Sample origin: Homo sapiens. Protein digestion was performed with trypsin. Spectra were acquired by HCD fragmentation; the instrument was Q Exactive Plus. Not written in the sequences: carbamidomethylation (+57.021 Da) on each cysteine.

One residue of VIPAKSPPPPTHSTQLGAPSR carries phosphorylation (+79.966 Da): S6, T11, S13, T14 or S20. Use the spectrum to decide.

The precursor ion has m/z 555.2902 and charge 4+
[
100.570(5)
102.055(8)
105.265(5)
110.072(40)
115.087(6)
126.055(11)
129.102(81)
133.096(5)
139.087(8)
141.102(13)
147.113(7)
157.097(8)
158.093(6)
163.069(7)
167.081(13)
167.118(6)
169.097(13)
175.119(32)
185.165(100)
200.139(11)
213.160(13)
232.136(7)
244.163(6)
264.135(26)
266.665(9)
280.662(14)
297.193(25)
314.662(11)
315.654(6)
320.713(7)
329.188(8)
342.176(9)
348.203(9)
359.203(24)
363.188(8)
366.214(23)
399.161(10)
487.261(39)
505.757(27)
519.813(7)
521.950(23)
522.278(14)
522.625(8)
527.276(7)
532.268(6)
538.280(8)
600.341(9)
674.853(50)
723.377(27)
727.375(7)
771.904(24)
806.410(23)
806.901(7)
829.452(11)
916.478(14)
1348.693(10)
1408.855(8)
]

It sits on S6: VIPAKS(+79.97)PPPPTHSTQLGAPSR. S6, not T11, is consistent with y13 2+ at 674.853, y14 2+ at 723.377 and y15 2+ at 771.904. y13 2+ at 674.853, y14 2+ at 723.377 and y15 2+ at 771.904 will fit S6 but will not fit S13. The evidence from y13 2+ at 674.853, y14 2+ at 723.377 and y15 2+ at 771.904 fits S6 and not T14.

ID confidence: near certain
Ion assignments: 175.12 (y1); 359.20 (y3); 487.26 (y5); 600.34 (y6); 829.45 (y8); 916.48 (y9); 527.28 (y10 2+); 1348.69 (y13); 674.85 (y13 2+); 723.38 (y14 2+); 771.90 (y15 2+); 213.16 (b2); 158.09 (y1-NH3); 342.18 (y3-NH3); 806.41 (y16-H3PO4 2+); 185.17 (a2); 141.10 (internal-PA-CO); 169.10 (internal-PA); 200.14 (internal-AK); 297.19 (internal-PAK); 110.07 (imm H)